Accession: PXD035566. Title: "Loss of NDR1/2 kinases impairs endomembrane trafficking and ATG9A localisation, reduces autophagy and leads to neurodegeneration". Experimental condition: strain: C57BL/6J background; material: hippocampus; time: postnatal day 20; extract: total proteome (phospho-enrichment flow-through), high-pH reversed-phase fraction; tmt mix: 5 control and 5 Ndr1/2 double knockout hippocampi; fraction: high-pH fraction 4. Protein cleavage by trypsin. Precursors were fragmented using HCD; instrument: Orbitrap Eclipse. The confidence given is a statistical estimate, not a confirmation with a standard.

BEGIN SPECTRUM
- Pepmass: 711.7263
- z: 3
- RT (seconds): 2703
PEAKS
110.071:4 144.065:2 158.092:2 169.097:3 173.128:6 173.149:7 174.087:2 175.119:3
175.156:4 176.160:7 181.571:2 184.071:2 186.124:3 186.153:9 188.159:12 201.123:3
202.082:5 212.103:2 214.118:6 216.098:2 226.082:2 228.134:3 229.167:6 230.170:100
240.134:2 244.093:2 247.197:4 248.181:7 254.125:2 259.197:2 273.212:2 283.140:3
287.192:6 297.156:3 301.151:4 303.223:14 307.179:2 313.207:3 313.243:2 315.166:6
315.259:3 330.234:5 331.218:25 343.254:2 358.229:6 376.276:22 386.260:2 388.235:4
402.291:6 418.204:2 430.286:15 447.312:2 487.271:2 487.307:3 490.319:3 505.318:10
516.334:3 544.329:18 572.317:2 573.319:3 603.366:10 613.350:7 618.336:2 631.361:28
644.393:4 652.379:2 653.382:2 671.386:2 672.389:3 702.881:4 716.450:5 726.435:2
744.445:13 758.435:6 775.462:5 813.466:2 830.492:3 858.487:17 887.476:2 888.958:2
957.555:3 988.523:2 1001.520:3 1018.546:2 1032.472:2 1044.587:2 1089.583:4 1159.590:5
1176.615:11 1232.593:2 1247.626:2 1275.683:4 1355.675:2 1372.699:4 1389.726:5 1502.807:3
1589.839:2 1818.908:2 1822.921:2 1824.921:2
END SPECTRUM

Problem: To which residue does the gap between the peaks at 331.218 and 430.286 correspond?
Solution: The gap equals 99.068 and corresponds to valine (V), which has a residue mass of 99.068.

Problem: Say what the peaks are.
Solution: 230.170 [intact tag]; 631.361 [b4]; 331.218 [b1]; 376.276 [y1]; 544.329 [b3]; 858.487 [b6]; 430.286 [b2]; 303.223 [a1]; 744.445 [b5]; 1176.615 [y8]; 505.318 [y2]; 603.366 [a4]; 613.350 [b4-18]; 214.118 [internal-VN]; 315.166 [internal-NSL]; 402.291 [a2]; 173.128 [internal-SL-28]; 758.435 [y4-17]; 1159.590 [y8-17]; 1389.726 [y10]; 716.450 [a5]; 202.082 [internal-NS]; 775.462 [y4]; 1275.683 [y9]; 644.393 [y3-17]; 301.151 [internal-VNS]; 388.235 [y4^2]; 1372.699 [y10-17]; 1089.583 [y7]; 830.492 [a6]; 228.134 [internal-LN]; 283.140 [internal-VNS-18]; 186.124 [internal-VN-28]; 516.334 [a3]; 201.123 [internal-SL]; 487.307 [y2-18]; 1001.520 [y6-17]; 957.555 [b7]; 297.156 [internal-NSL-18]; 1502.807 [y11]; 1589.839 [y12]; 244.093 [internal-NE]; 184.071 [internal-NS-18]; 1044.587 [b8]; 887.476 [y5-17]; 174.087 [internal-NS-28]; 726.435 [b5-18]; 1018.546 [y6]; 226.082 [internal-NE-18]; 216.098 [internal-NE-28]

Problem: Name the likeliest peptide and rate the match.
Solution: (+229.16)-TVNSLNVSANENREK(+229.16), probability 0.99
Looks chimeric with: (+229.16)-QGGTVVYGGK(+229.16) [z=2] - 490.319 [y3]; 573.319 [b4]; 653.382 [y4]; 672.389 [b5]